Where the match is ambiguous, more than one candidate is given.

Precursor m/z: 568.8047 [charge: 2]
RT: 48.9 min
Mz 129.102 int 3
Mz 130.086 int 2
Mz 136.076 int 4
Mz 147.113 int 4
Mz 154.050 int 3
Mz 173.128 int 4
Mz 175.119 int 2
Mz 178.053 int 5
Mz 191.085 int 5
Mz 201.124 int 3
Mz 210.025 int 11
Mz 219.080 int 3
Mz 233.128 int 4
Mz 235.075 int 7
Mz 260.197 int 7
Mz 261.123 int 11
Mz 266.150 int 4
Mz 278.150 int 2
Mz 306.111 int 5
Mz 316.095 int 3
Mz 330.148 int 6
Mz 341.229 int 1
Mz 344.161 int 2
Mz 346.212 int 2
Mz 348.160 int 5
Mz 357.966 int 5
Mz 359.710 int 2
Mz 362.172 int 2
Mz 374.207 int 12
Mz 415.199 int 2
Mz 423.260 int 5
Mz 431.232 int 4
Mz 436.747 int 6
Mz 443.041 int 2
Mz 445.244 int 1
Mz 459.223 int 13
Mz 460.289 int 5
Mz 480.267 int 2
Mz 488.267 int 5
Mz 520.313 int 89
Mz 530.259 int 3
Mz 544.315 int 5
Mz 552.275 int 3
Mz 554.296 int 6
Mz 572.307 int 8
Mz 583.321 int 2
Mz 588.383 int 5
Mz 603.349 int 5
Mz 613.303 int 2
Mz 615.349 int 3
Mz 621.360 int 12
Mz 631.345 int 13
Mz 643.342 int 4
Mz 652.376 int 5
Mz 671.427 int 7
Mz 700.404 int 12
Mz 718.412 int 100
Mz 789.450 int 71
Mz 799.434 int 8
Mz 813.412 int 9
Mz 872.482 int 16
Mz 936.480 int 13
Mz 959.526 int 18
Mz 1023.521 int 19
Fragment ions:
* 129.102 = y1-H2O
* 130.086 = y1-NH3
* 136.076 = immonium Y
* 147.113 = y1
* 173.128 = a2
* 191.085 = int M(ox)A-CO
* 201.124 = b2
* 219.080 = int M(ox)A
* 233.128 = int PY-CO
* 235.075 = int SM(ox)
* 260.197 = y2
* 261.123 = int PY
* 306.111 = int SM(ox)A
* 330.148 = b3-H2O
* 344.161 = int TPY-H2O
* 348.160 = b3
* 359.710 = y6++
* 362.172 = int TPY
* 374.207 = int PYI
* 423.260 = y3
* 459.223 = int PTPY
* 520.313 = y4
* 572.307 = int PTPYI
* 603.349 = y5-H2O
* 621.360 = y5
* 700.404 = y6-H2O
* 718.412 = y6
* 789.450 = y7
* 813.412 = b8-CH4SO
* 872.482 = y8-CH4SO
* 936.480 = y8
* 959.526 = y9-CH4SO
* 1023.521 = y9
Top hit: LSM(ox)APTPYIK
ID confidence: 0.99
Chemical formula: C52H85N11O15S
Matched intensity: 79%
Bond coverage: 9 of 9
Neutral mass: 1135.595 Da
Order not shown by the fragments: none
Likely interfering peptide: RALM(ox)IDSYM(ox)KATLR (3+), giving y1 175.119, b3 341.229, y4 460.289, b4 488.267, y5 588.383

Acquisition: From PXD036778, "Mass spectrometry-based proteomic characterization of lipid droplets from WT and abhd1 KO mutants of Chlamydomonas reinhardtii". Sample organism: Chlamydomonas reinhardtii. Sample details: material: isolated lipid droplets; treatment: nitrogen starvation; genotype: wild type. Proteolysis: trypsin. Spectra from Q Exactive HF.